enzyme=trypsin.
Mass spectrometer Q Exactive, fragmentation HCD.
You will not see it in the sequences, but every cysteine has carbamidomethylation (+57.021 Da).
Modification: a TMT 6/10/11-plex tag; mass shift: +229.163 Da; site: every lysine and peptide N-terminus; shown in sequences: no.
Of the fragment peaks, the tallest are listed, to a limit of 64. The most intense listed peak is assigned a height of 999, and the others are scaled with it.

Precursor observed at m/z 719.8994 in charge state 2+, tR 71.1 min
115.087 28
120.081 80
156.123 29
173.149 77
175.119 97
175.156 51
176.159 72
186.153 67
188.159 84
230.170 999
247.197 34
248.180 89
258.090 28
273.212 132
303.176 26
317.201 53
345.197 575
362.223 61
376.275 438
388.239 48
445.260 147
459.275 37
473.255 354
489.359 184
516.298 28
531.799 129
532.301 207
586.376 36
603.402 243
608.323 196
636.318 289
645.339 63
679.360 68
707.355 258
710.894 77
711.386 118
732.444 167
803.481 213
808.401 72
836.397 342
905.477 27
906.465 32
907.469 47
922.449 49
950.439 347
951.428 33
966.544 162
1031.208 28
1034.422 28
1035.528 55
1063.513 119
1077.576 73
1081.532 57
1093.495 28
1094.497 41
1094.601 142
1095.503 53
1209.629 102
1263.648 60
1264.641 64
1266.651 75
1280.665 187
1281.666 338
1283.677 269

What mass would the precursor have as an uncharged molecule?
Result 1437.784 Da; calc: (m/z − 1.00728) × 2.

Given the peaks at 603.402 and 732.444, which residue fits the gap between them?
A gap of 129.042 fits glutamate (E), residue mass 129.043.

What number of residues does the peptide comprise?
It has 8 residues.

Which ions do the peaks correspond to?
- 230.170: tag ion
- 317.201: a1+
- 345.197: b1+
- 376.275: y1+
- 445.260: a2+
- 473.255: b2+
- 489.359: y2+
- 586.376: y3-NH3+
- 603.402: y3+
- 608.323: a3+
- 636.318: b3+
- 679.360: a4+
- 707.355: b4+
- 710.894: precursor-H2O++
- 711.386: precursor-NH3++
- 732.444: y4+
- 803.481: y5+
- 808.401: a5+
- 836.397: b5+
- 922.449: a6+
- 950.439: b6+
- 966.544: y6+
- 1077.576: y7-NH3+
- 1094.601: y7+

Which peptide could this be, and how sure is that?
1. DQYAENLK, almost certain
Another precursor seems to contribute: SAAGEFADDPCSSVKR [z=3] - y1+ 175.119, b2+ 388.239, b3+ 459.275, b4+ 516.298, b5+ 645.339, b9+ 1093.495